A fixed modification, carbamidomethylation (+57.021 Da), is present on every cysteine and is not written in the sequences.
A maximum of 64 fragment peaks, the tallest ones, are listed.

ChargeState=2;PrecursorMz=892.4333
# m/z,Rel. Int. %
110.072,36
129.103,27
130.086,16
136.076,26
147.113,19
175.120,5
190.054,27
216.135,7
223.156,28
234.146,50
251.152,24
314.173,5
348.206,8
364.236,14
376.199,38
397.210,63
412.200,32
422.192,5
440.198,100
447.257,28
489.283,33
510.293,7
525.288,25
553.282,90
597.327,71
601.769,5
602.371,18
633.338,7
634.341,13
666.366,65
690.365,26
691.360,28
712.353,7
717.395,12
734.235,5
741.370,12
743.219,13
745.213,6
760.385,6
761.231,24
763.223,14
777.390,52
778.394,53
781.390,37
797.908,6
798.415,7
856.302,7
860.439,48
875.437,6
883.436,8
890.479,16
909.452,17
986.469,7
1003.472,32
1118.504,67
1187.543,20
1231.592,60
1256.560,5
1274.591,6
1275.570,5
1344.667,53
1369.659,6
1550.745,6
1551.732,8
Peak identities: [(110.072, "immonium H"), (129.103, "y1-H2O+"), (130.086, "y1-NH3+"), (136.076, "immonium Y"), (147.113, "y1+"), (190.054, "b1+"), (216.135, "y2-H2O+"), (223.156, "internal LH-CO"), (234.146, "y2+"), (251.152, "internal LH"), (364.236, "internal LHL"), (376.199, "b3-CH4SO+"), (397.210, "y3+"), (412.200, "a3+"), (440.198, "b3+"), (489.283, "b4-CH4SO+"), (510.293, "y4+"), (525.288, "a4+"), (553.282, "b4+"), (597.327, "y5+"), (602.371, "b5-CH4SO+"), (666.366, "b5+"), (712.353, "y6+"), (717.395, "b6-CH4SO+"), (741.370, "y12++"), (781.390, "b6+"), (797.908, "y13++"), (798.415, "y13++ isotope"), (860.439, "prec-CH4SO++"), (883.436, "prec-H2O++"), (909.452, "b7+"), (1003.472, "y8+"), (1118.504, "y9+"), (1187.543, "b9+"), (1231.592, "y10+"), (1256.560, "b10-H2O+"), (1344.667, "y11+"), (1369.659, "b11-H2O+")]
Sequences that fit: {"[Acetyl]-M[Oxidation]LHLIDQYDSLYSK": "99%"}
Mass error: +1.2 ppm
Explained intensity: 77%
From protein: Volume-regulated anion channel subunit LRRC8E (LRRC8E, Q6NSJ5)
Position in protein: 366-379
Protein's organism: Homo sapiens
Observed mass: 1782.852 Da
Order taken from the database: none

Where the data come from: Species sampled: Homo sapiens. The fragmentation method was HCD.